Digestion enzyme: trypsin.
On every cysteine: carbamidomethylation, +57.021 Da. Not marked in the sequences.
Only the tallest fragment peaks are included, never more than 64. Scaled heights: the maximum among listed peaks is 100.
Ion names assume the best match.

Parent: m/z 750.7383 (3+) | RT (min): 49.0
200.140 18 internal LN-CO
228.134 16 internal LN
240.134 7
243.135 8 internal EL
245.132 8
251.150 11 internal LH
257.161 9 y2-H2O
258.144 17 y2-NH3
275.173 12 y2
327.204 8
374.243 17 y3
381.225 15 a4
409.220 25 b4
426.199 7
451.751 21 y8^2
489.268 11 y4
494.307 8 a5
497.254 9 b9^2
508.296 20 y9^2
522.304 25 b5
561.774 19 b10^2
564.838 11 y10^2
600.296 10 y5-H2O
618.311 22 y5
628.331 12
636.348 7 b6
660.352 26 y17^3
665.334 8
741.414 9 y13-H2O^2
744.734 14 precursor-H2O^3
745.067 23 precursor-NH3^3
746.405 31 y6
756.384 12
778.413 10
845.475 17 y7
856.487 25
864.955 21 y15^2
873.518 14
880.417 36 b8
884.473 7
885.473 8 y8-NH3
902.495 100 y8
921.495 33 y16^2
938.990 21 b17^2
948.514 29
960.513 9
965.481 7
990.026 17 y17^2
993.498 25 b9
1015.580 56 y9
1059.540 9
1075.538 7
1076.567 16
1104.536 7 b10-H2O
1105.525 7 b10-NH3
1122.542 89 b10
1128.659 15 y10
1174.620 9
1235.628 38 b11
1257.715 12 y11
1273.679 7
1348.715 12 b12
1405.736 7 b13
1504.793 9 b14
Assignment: GTLHLNDELEILGVKEDVQK
Conf.: 99%
Competing matches: -
Elemental formula: C98H164N26O34 | Calculated monoisotopic mass: 2249.1903 Da | Error: +1.2 ppm | Backbone bonds with an ion: 15 of 19 | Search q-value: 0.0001 | Order taken from the database: G1-L3, D7-E8, Q19-K20